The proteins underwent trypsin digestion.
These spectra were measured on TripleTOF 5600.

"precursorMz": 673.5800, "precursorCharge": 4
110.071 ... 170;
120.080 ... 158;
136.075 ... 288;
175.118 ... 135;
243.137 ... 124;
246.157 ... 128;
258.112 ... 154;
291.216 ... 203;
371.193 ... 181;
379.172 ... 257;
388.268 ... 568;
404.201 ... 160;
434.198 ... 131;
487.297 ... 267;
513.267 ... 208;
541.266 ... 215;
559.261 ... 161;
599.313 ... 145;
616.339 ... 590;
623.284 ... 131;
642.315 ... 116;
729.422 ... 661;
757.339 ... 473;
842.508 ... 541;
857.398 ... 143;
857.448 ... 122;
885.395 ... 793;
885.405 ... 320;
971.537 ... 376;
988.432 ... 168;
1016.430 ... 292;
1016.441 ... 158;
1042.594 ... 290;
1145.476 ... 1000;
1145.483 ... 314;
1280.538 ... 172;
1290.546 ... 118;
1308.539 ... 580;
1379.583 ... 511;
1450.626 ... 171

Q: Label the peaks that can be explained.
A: [(175.118, "y1+"), (246.157, "y2+"), (487.297, "y4+"), (616.339, "y5+"), (729.422, "y6+"), (842.508, "y7+"), (971.537, "y8+"), (1042.594, "y9+"), (404.201, "b3+"), (541.266, "b4+"), (642.315, "b5+"), (757.339, "b6+"), (379.172, "b6++"), (885.405, "b7+"), (1016.441, "b8+"), (1145.483, "b9+"), (1308.539, "b10+"), (1379.583, "b11+"), (1450.626, "b12+"), (599.313, "y5-NH3+"), (434.198, "b7-H2O++"), (1290.546, "b10-H2O+"), (857.398, "a7+"), (371.193, "int(LEQ)"), (110.071, "immonium H"), (136.075, "immonium Y")]

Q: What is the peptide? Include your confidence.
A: (+144.10)-MAGHTDQMEYAAAQAELLEQIAR, confident, 99%

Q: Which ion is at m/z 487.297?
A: Assignment for m/z 487.297: y4+, i.e. the last 4 residues (QIAR), charge 1+.